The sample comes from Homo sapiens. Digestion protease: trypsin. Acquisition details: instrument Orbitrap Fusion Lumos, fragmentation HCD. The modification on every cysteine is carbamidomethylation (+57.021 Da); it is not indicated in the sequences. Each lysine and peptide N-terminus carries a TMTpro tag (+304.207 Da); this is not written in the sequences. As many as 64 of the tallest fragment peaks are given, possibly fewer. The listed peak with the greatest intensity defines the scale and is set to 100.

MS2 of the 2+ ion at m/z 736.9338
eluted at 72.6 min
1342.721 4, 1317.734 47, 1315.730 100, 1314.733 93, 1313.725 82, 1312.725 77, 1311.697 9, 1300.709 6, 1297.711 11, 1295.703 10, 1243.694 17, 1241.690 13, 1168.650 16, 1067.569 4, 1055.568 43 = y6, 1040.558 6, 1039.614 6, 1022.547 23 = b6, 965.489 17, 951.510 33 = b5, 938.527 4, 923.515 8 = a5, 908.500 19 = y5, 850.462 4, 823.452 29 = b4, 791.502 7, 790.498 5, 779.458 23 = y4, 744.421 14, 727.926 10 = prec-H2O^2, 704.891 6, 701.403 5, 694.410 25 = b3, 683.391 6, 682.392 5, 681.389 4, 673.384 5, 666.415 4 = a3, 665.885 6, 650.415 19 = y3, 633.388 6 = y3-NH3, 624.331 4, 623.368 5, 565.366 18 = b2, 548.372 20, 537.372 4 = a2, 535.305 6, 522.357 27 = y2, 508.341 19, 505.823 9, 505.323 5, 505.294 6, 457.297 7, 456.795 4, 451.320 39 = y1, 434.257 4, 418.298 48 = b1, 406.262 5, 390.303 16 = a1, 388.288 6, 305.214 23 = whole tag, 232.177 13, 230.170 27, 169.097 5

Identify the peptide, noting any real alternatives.
LFEEQAK
Chance of being right: 99%
Not ruled out: nothing close

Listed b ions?
b1, b2, b3, b4, b5 and b6.

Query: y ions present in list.
y1, y2, y3, y4, y5 and y6.

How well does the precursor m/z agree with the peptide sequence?
Theory gives m/z 736.9339; the error is then -0.1 ppm.